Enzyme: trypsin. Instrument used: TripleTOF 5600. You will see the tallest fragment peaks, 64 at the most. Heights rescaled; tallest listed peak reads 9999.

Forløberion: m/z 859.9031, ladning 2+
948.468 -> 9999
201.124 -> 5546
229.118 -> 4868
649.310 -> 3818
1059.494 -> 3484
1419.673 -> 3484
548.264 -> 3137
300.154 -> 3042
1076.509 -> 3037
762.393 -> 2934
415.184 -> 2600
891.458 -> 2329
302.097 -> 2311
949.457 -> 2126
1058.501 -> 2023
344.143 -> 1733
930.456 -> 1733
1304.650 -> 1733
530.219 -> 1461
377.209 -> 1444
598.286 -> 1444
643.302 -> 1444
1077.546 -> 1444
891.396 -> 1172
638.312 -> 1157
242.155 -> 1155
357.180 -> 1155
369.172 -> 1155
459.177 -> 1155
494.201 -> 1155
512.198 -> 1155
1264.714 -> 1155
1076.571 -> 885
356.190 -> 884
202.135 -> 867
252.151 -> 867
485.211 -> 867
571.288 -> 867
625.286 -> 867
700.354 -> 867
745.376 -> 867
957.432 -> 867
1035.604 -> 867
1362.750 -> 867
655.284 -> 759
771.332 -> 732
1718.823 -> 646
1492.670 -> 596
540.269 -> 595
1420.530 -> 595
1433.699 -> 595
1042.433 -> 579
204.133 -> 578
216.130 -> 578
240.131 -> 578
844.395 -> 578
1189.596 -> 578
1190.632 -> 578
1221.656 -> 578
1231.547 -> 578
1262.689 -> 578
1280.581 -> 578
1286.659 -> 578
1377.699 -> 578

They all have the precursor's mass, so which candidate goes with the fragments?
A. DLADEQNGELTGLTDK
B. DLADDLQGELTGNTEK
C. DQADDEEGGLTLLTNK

Option B. Number of matched b and y ions: 5 for A, 16 for B and 0 for C.

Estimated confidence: 99%
Peak annotations:
| m/z | ion |
|---|---|
| 201.124 | a2 |
| 229.118 | b2 |
| 300.154 | b3 |
| 302.097 | internal-ADD |
| 357.180 | internal-DLQ |
| 377.209 | y3 |
| 415.184 | b4 |
| 512.198 | b5-H2O |
| 530.219 | b5 |
| 548.264 | y5 |
| 625.286 | b6-H2O |
| 643.302 | b6 |
| 649.310 | y6 |
| 745.376 | y7-NH3 |
| 762.393 | y7 |
| 891.458 | y8 |
| 930.456 | y9-H2O |
| 948.468 | y9 |
| 957.432 | b9 |
| 1058.501 | y10-H2O |
| 1059.494 | y10-NH3 |
| 1076.509 | y10 |
| 1189.596 | y11 |
| 1304.650 | y12 |
| 1419.673 | y13 |
| 1718.823 | precursor |